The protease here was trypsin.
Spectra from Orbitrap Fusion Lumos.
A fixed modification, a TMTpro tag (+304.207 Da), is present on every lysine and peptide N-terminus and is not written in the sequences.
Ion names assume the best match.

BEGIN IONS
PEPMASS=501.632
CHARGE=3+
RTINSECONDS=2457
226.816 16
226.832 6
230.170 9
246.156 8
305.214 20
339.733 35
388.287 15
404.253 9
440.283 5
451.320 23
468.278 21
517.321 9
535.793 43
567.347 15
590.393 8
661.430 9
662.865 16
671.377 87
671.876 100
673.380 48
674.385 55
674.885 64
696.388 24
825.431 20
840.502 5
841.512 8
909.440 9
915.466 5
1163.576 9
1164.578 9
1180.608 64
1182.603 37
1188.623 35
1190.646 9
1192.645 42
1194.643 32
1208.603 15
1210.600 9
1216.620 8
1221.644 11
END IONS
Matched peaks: 305.214 = tag ion, 339.733 = y3²⁺, 404.253 = y4²⁺, 440.283 = a1, 451.320 = y1, 468.278 = b1, 567.347 = b2, 590.393 = y2-NH3, 661.430 = y3-NH3, 696.388 = b3, 825.431 = b4
Possible identities:
- YVEEARK - 99%
Chemical formula: C55[13C]14H113N13[15N]4O19
Calculated mass: 1501.8750 Da
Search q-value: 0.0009